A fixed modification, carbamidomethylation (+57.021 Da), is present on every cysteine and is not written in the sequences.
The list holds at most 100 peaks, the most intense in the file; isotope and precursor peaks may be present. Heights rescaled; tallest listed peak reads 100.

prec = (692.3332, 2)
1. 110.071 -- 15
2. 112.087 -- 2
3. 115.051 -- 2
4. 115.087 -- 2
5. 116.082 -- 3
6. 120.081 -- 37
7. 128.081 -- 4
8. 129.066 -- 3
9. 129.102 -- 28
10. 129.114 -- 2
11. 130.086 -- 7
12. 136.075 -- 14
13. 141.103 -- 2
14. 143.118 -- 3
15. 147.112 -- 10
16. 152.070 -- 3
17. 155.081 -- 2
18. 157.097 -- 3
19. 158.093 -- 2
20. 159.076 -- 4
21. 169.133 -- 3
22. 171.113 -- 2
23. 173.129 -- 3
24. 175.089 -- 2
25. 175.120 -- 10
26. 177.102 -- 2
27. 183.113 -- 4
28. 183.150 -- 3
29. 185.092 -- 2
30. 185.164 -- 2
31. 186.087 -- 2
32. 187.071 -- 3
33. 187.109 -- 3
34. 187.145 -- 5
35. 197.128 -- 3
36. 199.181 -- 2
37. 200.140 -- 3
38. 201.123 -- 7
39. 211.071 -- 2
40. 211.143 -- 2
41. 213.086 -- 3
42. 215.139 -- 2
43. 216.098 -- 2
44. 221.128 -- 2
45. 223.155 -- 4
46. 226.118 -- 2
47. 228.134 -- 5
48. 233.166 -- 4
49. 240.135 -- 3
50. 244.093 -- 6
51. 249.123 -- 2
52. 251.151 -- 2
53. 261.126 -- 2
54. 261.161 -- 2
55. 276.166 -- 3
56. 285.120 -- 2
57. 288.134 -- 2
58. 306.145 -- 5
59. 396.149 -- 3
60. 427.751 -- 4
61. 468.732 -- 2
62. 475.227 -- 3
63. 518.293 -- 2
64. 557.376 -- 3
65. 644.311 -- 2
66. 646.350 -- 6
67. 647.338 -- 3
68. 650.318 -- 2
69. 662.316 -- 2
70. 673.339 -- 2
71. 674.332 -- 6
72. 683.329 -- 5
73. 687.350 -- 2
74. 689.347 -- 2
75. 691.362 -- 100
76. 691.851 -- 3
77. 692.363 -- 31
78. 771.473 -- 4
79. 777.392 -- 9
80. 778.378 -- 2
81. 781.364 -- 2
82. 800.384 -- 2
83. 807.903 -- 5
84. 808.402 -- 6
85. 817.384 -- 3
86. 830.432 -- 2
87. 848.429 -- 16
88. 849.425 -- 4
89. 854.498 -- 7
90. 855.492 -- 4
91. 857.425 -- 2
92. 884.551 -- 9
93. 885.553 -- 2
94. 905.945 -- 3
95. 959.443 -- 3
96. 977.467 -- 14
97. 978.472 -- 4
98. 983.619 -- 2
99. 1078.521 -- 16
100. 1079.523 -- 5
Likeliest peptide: TGFTEAMQELTR
ID confidence: high
Modified residues: none | Calculated mass: 1382.6500 Da | Mass error: +1.3 ppm | Intensity explained: 25% | Protein match: Rho guanine nucleotide exchange factor 33 (Arhgef33, Q8BW86) | Protein positions: 35-46 | Precursor neutral mass: 1382.652 Da
Identified fragments:
175.120 y1 +R
276.166 y2 +T
518.293 y4 +EL
646.350 y5 +Q
777.392 y6 +M
848.429 y7 +A
977.467 y8 +E
1078.521 y9 +T
159.076 b2 +TG
306.145 b3 +F
158.093 y1-NH3
288.134 b3-H2O
683.329 p-H2O++
112.087 immonium R-NH3
120.081 immonium F
129.114 immonium R
849.425 y7 isotope
978.472 y8 isotope
1079.523 y9 isotope

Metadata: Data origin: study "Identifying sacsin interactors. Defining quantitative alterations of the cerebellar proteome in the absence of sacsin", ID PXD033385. Species in the dataset: Homo sapiens and Mus musculus. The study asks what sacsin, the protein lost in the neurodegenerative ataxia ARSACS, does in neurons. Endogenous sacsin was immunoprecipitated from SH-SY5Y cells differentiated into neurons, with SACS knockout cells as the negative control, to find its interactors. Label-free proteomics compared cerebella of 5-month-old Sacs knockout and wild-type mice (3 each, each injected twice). Peptides were produced with trypsin as the protease. Fragment ions were generated by HCD.